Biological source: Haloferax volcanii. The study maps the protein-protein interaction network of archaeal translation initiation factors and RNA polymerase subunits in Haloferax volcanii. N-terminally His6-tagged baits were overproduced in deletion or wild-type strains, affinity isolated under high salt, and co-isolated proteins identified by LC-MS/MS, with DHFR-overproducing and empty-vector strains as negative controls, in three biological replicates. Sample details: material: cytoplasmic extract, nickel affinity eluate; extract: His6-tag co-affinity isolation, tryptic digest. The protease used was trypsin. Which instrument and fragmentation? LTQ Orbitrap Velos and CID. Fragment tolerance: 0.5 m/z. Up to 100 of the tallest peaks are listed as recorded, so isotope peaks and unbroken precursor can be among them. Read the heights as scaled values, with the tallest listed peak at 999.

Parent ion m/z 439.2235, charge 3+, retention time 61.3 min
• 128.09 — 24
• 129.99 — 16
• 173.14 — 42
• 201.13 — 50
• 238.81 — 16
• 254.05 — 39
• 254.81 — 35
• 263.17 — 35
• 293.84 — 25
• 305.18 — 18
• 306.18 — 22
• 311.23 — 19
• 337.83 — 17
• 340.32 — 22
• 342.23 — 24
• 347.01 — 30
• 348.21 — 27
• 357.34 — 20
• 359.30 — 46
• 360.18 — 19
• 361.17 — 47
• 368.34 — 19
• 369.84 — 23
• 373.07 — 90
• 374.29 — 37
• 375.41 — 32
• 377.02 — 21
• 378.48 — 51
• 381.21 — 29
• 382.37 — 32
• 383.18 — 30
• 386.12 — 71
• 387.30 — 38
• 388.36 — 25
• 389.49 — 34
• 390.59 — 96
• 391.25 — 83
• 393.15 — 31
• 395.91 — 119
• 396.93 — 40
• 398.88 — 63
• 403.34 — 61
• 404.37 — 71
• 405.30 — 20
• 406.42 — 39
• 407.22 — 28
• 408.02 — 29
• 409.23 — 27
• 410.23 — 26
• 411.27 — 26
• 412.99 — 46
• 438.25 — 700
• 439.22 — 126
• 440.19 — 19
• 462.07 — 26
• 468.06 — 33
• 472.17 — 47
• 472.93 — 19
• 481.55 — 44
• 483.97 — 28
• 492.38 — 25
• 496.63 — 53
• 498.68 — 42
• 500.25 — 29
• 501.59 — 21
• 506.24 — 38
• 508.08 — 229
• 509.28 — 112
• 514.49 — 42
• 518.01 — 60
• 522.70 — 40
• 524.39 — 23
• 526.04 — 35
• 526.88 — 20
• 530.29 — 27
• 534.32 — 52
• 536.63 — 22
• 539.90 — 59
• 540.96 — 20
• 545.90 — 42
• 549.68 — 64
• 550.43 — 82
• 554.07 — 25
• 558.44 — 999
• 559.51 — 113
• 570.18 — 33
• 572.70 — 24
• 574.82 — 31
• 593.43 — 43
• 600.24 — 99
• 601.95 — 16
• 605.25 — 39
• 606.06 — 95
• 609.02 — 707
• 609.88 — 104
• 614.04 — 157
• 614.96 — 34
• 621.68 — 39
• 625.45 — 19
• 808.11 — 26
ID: VTADHNGIFWR - very strong
Modified residues: none
Elemental formula: C60H86N18O16
Error: +1.3 ppm
Cleavages seen: 5 of 10
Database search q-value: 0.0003
Source protein: Succinylglutamate desuccinylase/aspartoacylase family protein (JK351_07205, A0A8T5CKY7)
Position in protein: 285-295
Peak identities:
b2	201.13
y2	361.17
b8-18^2	395.91
y3	508.08
b5	524.39
y9^2	558.44
y10-17^2 or y10-18^2	600.24
y10^2	609.02